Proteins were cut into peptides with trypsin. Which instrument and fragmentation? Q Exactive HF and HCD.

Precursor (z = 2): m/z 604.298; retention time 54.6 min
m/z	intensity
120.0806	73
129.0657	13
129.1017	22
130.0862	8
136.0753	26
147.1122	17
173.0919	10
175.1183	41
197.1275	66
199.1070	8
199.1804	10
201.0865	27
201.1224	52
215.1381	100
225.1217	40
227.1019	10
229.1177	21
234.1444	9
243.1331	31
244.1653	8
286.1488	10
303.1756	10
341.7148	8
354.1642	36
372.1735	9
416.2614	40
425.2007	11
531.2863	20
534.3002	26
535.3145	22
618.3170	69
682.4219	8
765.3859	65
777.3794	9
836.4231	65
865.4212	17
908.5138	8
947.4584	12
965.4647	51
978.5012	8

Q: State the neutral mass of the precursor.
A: The value is 1206.581 Da, the product of (m/z − 1.00728) and 2.

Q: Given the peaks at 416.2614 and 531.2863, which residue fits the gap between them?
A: The interval measures 115.0249 and matches aspartate (D), residue mass 115.0269.

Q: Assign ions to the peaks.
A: immonium F 120.0806, internal EA-CO 173.0919, y1 175.1183, internal EA 201.0865, internal DL-CO 201.1224, a2 215.1381, b2-H2O 225.1217, internal DL 229.1177, b2 243.1331, y2-NH3 286.1488, y2 303.1756, b3-H2O 354.1642, b3 372.1735, y3 416.2614, b4-H2O 425.2007, y4 531.2863, y5 618.3170, y6 765.3859, y7 836.4231, y8-H2O 947.4584, y8 965.4647

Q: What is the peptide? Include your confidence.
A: ELEAFSDLQR
Probability: 99%

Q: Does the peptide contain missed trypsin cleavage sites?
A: No missed cleavages.